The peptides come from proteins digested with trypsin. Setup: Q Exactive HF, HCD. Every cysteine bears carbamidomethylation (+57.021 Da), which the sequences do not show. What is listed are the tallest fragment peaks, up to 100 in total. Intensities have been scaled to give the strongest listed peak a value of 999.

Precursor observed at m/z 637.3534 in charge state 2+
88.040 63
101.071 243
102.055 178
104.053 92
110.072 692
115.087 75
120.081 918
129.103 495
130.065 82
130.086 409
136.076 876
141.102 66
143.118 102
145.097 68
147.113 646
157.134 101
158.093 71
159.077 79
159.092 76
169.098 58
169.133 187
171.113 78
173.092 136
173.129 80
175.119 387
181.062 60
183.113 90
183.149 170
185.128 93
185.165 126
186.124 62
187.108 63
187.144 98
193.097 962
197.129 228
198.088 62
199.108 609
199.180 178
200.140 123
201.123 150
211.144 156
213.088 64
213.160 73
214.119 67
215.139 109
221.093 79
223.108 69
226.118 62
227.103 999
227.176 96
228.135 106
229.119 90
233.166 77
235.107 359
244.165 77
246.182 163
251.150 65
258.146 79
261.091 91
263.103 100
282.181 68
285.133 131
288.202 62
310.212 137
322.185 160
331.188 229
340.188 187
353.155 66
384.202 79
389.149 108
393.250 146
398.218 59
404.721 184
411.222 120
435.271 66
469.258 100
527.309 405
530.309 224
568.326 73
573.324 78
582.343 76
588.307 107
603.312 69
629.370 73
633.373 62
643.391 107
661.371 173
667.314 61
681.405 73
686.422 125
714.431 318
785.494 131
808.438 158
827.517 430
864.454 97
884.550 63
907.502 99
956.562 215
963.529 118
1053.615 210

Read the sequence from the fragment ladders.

The precursor at m/z 637.3534 with charge 2+ has a neutral mass of 1272.692 Da.

Stepping through the y ions from the C-terminus, beginning from water plus a proton (19.018):
y1 147.113: +128.095 = K
y2 246.182: +99.069 = V
y3 393.250: +147.068 = F
y4 530.309: +137.059 = H
y5 643.391: +113.082 = L/I
y6 714.431: +71.040 = A
y7 827.517: +113.086 = L/I
y8 956.562: +129.045 = E
y9 1053.615: +97.053 = P
The whole peptide (MH+) lies 220.08 above the last y ion, matching maybe G + Y; order not shown

Partial sequence: <220.08>PELALHFVK. L stands for leucine or isoleucine, which have the same mass.

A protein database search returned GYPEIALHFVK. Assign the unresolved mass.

220.08 = GY (calculated 220.085)
Total: 1272.687 Da calculated, 1272.692 Da from the precursor.

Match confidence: confident, 99%
Matched peaks: 147.113 [y1], 246.182 [y2], 393.250 [y3], 530.309 [y4], 643.391 [y5], 714.431 [y6], 827.517 [y7], 956.562 [y8], 1053.615 [y9], 527.309 [y9 2+], 221.093 [b2], 129.103 [y1-H2O], 130.086 [y1-NH3], 193.097 [a2], 340.188 [internal PEI], 384.202 [internal HFV], 398.218 [internal LHF], 411.222 [internal PEIA], 435.271 [internal IALH], 469.258 [internal ALHF], 661.371 [internal PEIALH], 102.055 [immonium E], 110.072 [immonium H], 120.081 [immonium F], 136.076 [immonium Y]